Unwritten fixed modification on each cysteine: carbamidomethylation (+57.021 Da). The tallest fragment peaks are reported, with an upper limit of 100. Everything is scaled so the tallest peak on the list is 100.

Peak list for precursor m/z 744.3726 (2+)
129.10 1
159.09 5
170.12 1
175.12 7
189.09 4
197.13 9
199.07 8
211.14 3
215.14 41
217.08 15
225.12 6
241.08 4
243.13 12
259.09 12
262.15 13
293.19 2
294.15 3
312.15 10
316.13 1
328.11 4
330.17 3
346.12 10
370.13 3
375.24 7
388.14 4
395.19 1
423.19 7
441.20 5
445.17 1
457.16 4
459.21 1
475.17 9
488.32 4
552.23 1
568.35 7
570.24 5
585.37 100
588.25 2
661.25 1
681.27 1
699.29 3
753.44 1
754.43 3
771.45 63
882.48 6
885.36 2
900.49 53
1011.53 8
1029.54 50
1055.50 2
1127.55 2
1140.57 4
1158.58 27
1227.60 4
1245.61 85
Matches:
1. ELSEEEWPLLSR: 99%
Modified residues: none
Formula: C66H102N16O23
Calculated mass: 1486.7304 Da
Error: +0.2 ppm
Share of listed intensity explained: 95%
Backbone bonds with an ion: 10 of 11
From protein: Uncharacterized protein LOC113506337 isoform X1 (LOC113506337, A0A7E5WXF5)
Location: 997-1008
Protein's organism: Trichoplusia ni
Peak annotations: 585.37 y5, 1245.61 y10, 771.45 y6, 900.49 y7, 1029.54 y8, 215.14 a2, 1158.58 y9, 217.08 int. SE, 262.15 y2, 259.09 int. EE, 243.13 b2, 346.12 int. SEE, 312.15 b3-H2O, 475.17 int. SEEE, 1011.53 y8-H2O, 199.07 int. SE-H2O, 375.24 y3, 175.12 y1, 568.35 y5-NH3, 225.12 b2-H2O, 882.48 y7-H2O, 570.24 b5-H2O, 441.20 b4-H2O, 159.09 W immonium, 189.09 int. SE-CO, 388.14 int. EEE, 1227.60 y10-H2O, 328.11 int. SEE-H2O, 488.32 y4, 241.08 int. EE-H2O, 1140.57 y9-H2O, 699.29 b6-H2O, 754.43 y6-NH3, 211.14 int. PL, 370.13 int. EEE-H2O, 330.17 b3, 588.25 b5, 885.36 b7-H2O, 459.21 b4, 753.44 y6-H2O, 316.13 int. EW, 445.17 int. EEW

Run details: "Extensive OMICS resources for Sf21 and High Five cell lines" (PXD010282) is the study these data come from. Species in the dataset: Spodoptera frugiperda and Trichoplusia ni. Recorded for this sample: strain: High Five; material: cells; extract: tryptic peptides, high pH reversed-phase prefractionated; method: MaxQuant Andromeda peak list, HCD FTMS. The proteins had been digested by trypsin. Processing: isotope clusters collapsed and converted to charge 1; other peaks left as measured.